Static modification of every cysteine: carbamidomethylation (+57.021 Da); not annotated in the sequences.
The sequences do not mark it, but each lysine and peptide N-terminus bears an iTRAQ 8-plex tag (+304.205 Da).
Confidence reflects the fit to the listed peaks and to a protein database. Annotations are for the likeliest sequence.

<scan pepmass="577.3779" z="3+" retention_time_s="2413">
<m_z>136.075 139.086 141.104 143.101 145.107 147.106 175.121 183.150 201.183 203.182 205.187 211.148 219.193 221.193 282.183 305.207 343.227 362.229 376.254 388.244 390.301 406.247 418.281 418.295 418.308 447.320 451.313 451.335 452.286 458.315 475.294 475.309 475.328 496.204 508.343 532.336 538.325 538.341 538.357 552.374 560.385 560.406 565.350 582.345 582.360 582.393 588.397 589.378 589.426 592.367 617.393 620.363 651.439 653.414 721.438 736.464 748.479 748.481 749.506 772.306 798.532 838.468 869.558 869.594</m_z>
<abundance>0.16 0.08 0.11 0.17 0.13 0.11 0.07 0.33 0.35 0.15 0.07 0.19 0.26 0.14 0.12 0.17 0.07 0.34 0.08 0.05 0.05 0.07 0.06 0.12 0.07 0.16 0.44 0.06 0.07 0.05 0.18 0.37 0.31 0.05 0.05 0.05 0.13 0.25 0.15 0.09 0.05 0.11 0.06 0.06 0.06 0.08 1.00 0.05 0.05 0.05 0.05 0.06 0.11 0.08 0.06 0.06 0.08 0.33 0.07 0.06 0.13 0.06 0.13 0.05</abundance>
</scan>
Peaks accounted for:
ion	m/z
y1 +K	451.313
y2 +S	538.341
y3 +L	651.439
y4 +P	748.481
b1 +G	362.229
b2 +L	475.309
b3 +I	588.397
b5 +PL	798.532
b6 +A	869.558
a2	447.320
a3	560.406
intact tag	305.207
Sequence: GLIPLAIPLSK
Posterior probability: 0.99
Other candidates: n/a
Order not shown by the fragments: P4-L5

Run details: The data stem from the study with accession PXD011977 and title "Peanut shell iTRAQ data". Sample origin: Arachis hypogaea. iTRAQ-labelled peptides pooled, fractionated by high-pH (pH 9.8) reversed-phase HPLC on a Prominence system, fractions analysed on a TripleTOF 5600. The sample: run type: fraction series; material: shell; extract: high-pH reversed-phase peptide fraction; itraq channels: mixed treatment conditions. Proteolysis: trypsin. Data acquired on TripleTOF 5600.